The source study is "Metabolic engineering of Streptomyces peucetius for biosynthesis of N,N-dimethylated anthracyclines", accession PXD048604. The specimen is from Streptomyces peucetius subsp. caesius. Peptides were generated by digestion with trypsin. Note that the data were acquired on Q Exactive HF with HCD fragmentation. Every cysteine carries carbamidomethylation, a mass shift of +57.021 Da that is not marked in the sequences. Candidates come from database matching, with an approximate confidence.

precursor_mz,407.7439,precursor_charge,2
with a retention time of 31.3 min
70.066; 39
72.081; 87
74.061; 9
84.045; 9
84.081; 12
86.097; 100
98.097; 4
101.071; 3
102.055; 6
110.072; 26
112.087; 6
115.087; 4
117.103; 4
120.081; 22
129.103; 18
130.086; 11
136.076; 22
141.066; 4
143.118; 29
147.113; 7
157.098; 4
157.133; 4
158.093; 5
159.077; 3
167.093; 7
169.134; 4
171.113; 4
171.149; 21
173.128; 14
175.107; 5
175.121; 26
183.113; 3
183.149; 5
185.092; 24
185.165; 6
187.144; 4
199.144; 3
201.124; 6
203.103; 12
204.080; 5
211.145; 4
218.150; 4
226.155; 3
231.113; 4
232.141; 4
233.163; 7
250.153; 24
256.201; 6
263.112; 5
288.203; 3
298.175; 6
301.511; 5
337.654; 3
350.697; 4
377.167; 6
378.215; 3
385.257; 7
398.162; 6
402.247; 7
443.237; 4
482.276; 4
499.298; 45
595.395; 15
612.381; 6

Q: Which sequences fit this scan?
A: TTLPGGLR 99%

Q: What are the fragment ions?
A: 175.121 is y1, 288.203 is y2, 402.247 is y4, 499.298 is y5, 250.153 is y5(2+), 612.381 is y6, 203.103 is b2, 158.093 is y1-17, 482.276 is y5-17, 185.092 is b2-18, 298.175 is b3-18, 74.061 is a1, 175.107 is a2, 143.118 is GL-28 internal, 171.113 is GL internal, 183.149 is LP-28 internal, 211.145 is LP internal, 70.066 is Imm-P, 86.097 is Imm-L/I, 112.087 is Imm-R-17

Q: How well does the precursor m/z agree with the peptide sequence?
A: That is an error of +2.9 ppm, since the calculated m/z is 407.7427.